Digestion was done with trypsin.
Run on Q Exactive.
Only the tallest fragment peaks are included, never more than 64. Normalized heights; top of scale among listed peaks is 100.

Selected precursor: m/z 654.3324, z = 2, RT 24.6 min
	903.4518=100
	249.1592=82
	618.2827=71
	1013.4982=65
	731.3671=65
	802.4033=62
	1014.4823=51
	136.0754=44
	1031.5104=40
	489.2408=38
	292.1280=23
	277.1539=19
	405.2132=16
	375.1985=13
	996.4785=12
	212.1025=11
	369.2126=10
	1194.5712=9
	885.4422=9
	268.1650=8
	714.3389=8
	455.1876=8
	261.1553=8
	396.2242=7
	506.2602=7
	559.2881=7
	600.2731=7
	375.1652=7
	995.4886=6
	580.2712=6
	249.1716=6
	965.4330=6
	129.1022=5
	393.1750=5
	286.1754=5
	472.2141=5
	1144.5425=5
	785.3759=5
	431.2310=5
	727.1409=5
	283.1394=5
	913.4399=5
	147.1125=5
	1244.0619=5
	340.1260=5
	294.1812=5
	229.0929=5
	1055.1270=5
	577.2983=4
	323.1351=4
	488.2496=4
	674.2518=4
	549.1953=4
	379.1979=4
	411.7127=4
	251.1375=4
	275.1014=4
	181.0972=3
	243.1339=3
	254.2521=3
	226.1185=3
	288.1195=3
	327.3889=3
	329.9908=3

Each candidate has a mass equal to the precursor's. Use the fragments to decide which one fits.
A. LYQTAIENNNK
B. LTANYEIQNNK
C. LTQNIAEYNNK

Pick A, LYQTAIENNNK.

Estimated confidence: almost certain, 99%
Assignments: {"y1-18": 129.1022, "Imm-Y": 136.0754, "y1": 147.1125, "internal NN": 229.0929, "internal IE": 243.1339, "a2": 249.1592, "y2": 261.1553, "internal TAI-18": 268.1650, "b2": 277.1539, "internal TAI": 286.1754, "internal YQ": 292.1280, "internal YQT-18": 375.1652, "y3": 375.1985, "internal YQT": 393.1750, "b3": 405.2132, "y4-17": 472.2141, "b4-18": 488.2496, "y4": 489.2408, "b4": 506.2602, "b5-18": 559.2881, "b5": 577.2983, "y5-18": 600.2731, "y5": 618.2827, "y6-17": 714.3389, "y6": 731.3671, "y7-17": 785.3759, "y7": 802.4033, "y8-18": 885.4422, "y8": 903.4518, "y9-18": 1013.4982, "y9-17": 1014.4823, "y9": 1031.5104, "y10": 1194.5712}